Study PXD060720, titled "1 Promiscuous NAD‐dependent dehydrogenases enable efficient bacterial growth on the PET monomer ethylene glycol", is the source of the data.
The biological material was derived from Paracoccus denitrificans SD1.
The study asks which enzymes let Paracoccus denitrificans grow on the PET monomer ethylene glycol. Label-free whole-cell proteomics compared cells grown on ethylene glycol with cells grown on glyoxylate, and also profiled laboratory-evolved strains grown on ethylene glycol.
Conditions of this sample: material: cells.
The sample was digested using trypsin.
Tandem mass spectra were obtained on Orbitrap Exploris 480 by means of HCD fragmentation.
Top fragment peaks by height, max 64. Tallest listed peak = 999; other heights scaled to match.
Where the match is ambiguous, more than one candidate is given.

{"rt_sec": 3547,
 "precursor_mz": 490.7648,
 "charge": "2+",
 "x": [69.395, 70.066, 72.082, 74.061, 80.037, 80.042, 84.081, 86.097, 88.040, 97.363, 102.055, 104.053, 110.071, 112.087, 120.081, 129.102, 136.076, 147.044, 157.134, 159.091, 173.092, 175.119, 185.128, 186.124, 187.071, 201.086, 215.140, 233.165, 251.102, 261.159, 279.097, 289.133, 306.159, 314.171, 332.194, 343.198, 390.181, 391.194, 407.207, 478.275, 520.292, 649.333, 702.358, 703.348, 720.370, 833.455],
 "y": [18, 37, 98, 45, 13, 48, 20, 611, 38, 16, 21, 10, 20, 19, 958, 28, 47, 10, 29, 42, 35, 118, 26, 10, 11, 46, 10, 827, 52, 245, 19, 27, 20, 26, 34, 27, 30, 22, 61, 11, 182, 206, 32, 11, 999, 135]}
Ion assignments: y1 +R at 175.119 | y2 +M at 306.159 | y3 +T at 407.207 | y4 +L at 520.292 | y5 +E at 649.333 | y6 +A at 720.370 | y7 +L at 833.455 | b2 +FL at 261.159 | b3 +A at 332.194 | y2-17 at 289.133 | y3-17 at 390.181 | y6-18 at 702.358 | y6-17 at 703.348 | a2 at 233.165 | internal-LA-28 at 157.134 | internal-AE-28 at 173.092 | internal-LA at 185.128 | internal-AE at 201.086 | internal-LT at 215.140 | internal-LAE at 314.171 | imm. T at 74.061 | imm. L/I at 86.097 | imm. E at 102.055 | imm. M at 104.053 | imm. R-17 at 112.087 | imm. F at 120.081
Hits:
1) FLAELTMR 99%
Chemical formula: C44H73N11O12S; Matched intensity: 89%; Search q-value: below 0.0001; Source protein: Transcriptional regulator, GntR family (Pden_0680, A1AZU8); Species: Paracoccus denitrificans; Measured neutral mass: 979.515 Da; Order taken from the database: none